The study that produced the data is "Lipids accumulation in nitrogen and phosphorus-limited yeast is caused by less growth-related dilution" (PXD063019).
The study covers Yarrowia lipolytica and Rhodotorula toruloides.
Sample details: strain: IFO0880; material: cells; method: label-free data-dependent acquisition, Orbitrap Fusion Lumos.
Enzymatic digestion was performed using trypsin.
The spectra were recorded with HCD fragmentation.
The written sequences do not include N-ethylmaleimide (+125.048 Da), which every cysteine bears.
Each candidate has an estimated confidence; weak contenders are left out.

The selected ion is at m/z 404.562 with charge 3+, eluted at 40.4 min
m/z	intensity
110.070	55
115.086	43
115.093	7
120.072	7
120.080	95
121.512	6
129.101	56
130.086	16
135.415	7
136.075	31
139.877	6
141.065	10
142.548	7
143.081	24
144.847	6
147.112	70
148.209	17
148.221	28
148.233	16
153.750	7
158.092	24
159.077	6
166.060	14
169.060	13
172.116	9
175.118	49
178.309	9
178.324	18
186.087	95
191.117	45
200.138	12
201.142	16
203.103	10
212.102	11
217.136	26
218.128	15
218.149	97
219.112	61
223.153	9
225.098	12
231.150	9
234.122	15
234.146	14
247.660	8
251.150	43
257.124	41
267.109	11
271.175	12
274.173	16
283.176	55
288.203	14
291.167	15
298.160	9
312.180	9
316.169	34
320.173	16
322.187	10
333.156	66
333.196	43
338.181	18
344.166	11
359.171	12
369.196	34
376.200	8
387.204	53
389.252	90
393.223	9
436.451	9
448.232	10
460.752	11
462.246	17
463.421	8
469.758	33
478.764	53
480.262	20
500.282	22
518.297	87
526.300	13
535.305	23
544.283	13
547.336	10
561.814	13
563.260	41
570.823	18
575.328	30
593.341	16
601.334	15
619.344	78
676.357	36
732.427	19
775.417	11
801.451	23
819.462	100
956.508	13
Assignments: y1 +R = 175.118, y2 +L = 288.203, y3 +T = 389.252, y4 +E = 518.297, y5 +T = 619.344, y6 +I = 732.427, y7 +S = 819.462, y8 +H = 956.508, y8++ = 478.764, y9++ +L = 535.305, y10++ +A = 570.823, b2 +AA = 143.081, b4 +LH = 393.223, b5 +S = 480.262, b6 +I = 593.341, y1-NH3 = 158.092, y2-NH3 = 271.175, y4-H2O = 500.282, y5-H2O = 601.334, y7-H2O = 801.451, y8-H2O++ = 469.758, y9-H2O++ = 526.300, y10-H2O++ = 561.814, b5-H2O = 462.246, b6-H2O = 575.328, a2 = 115.086, LHS-H2O internal = 320.173, ALH internal = 322.187, LHS internal = 338.181, imm. H = 110.070
Putative peptide: AALHSITETLR [99%]
Mods: none
Molecular formula: C52H90N16O17
Monoisotopic mass: 1210.6670 Da
Bonds covered: 10 of 10
Precursor neutral mass: 1210.664 Da
Residues whose order the peaks leave open: none